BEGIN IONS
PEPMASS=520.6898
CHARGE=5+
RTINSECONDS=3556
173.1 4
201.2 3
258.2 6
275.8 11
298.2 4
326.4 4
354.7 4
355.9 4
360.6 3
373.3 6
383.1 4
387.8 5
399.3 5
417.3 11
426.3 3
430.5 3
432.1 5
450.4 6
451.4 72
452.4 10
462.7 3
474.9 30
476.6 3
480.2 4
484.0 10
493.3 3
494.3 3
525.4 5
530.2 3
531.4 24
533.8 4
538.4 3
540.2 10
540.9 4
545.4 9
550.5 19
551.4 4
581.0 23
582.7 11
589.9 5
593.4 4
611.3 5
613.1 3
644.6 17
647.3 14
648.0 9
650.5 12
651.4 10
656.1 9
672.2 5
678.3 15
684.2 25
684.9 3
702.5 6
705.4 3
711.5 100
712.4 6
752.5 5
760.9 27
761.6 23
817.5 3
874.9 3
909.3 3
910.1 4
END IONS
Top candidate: [iTRAQ8plex]-FVDHVFDEQVIDSLTVK[iTRAQ8plex]
Posterior probability: 99%
Mods: an iTRAQ 8-plex tag on the N-terminus and an iTRAQ 8-plex tag on K17 | Formula: C105[13C]14H187N27[15N]2O35 | Calculated monoisotopic mass: 2598.4155 Da | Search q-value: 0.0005 | Protein: Dolichyl-diphosphooligosaccharide--protein glycosyltransferase subunit 1 (Rpn1, P07153) | Position in protein: 353-369 | Precursor neutral mass: 2598.413 Da
Peak labels: 275.8 y(2)++, 451.4 y(1), 484.0 y(6)++, 550.5 y(2), 581.0 y(8)-H2O++, 582.7 b(7)++, 589.9 y(8)++, 647.3 b(8)++, 711.5 b(9)++, 760.9 b(10)++, 817.5 b(11)++

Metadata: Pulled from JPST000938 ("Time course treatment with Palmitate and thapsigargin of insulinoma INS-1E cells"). Species sampled: Rattus rattus. Sample conditions: material: INS-1E insulinoma cells; strain: INS-1E. Digestion of the proteins employed trypsin. MS2 spectra: CID, acquired on LTQ Orbitrap Velos. The fragment scans are low resolution (about ±0.5 m/z).